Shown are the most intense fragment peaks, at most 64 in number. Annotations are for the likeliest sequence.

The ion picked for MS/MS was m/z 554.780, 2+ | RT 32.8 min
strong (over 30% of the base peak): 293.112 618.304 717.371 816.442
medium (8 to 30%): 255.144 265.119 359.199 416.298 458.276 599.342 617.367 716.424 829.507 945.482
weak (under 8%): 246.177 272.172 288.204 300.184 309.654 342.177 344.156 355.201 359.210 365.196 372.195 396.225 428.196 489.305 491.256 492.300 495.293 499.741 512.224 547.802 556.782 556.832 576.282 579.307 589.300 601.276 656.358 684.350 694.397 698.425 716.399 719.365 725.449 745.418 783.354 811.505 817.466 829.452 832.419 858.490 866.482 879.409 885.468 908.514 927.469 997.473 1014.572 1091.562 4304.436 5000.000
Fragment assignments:
* 272.17 = y2
* 359.20 = y3
* 458.28 = y4
* 618.30 = y5
* 309.65 = y5^2+
* 717.37 = y6
* 816.44 = y7
* 945.48 = y8
* 293.11 = b2
* 491.26 = b4
* 255.14 = y2-NH3
* 342.18 = y3-NH3
* 601.28 = y5-NH3
* 927.47 = y8-H2O
* 265.12 = a2
Proposed peptide: YEVVC[Carbamidomethyl]VSPR
Match probability: 99%
Not ruled out: none
Mods: carbamidomethylation on C5 | Formula: C48H77N13O15S | Backbone bonds with an ion: 7 of 8 | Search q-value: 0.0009

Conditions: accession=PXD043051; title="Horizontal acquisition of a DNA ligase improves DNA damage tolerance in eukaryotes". Sampled organism(s): Adineta vaga. The sample: material: whole animal soluble protein extract. Proteins were proteolysed with trypsin. Acquisition instrument: timsTOF Pro.